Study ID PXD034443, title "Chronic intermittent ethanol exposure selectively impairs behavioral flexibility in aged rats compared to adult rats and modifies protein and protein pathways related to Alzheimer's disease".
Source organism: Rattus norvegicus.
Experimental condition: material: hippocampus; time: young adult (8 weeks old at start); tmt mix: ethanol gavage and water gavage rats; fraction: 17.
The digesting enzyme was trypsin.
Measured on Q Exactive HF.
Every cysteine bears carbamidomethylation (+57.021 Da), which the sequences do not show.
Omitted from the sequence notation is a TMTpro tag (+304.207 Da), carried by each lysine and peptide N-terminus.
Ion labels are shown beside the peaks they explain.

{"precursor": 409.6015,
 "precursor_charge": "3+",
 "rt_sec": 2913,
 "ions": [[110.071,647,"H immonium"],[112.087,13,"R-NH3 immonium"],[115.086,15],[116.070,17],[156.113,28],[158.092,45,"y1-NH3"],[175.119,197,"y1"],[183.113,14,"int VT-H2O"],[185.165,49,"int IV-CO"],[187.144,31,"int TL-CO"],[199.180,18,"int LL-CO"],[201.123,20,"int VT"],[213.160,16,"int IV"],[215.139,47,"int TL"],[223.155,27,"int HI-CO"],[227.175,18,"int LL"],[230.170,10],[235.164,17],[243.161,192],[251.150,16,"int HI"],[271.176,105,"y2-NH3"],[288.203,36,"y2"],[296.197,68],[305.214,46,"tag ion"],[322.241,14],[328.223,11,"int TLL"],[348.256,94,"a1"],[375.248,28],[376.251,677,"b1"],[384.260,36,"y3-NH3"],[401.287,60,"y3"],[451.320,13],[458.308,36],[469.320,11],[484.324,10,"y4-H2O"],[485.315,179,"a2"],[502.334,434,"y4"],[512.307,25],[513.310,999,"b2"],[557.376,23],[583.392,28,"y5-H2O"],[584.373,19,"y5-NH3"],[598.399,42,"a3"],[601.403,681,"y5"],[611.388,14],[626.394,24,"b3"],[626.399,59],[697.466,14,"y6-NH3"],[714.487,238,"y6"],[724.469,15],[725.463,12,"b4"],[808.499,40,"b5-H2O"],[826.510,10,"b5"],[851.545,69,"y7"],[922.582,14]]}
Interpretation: AHIVTLLR
Reliability: 99%
Also possible: none in contention
PTMs: only the fixed ones; Chemical formula: C50[13C]7H100N14[15N]2O13; Calculated mass: 1225.7831 Da; Precursor error: -0.4 ppm; Share of listed intensity explained: 89%; Source protein: Probable phospholipid-transporting ATPase IIB (Atp9b, D4ABB8); Neutral mass: 1225.783 Da